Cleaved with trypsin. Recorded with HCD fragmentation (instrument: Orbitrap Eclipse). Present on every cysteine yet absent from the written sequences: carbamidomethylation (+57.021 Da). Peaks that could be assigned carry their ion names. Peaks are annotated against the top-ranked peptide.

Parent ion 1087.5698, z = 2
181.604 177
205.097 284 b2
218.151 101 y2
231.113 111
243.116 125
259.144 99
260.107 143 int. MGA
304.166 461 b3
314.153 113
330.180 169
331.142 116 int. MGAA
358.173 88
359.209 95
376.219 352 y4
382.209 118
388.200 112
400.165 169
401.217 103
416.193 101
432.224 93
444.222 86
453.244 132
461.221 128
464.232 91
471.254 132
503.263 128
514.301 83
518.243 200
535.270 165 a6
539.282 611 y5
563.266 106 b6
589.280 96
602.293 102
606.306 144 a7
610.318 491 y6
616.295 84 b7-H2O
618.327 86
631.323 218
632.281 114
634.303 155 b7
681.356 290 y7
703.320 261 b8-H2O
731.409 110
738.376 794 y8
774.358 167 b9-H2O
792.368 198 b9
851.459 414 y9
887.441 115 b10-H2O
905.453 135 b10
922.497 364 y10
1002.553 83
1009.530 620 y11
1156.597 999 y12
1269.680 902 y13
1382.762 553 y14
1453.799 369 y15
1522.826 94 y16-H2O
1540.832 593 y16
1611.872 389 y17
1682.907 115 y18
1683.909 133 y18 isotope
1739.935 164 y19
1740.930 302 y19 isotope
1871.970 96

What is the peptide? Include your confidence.
1) FGVMGAASAIIFSALGAAYGTAK 0.99

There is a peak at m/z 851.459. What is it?
The peak at m/z 851.459 is assigned to y9, which represents the last 9 residues (LGAAYGTAK), charge 1+.

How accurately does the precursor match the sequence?
With a calculated m/z of 1087.5694, the error comes to +0.4 ppm.

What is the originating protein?
V-type proton ATPase 16 kDa proteolipid subunit c (Vha16-1, P23380), residues 16 to 38.

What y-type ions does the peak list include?
y2, y4, y5, y6, y7, y8, y9, y10, y11, y12, y13, y14, y15, y16, y17, y18 and y19.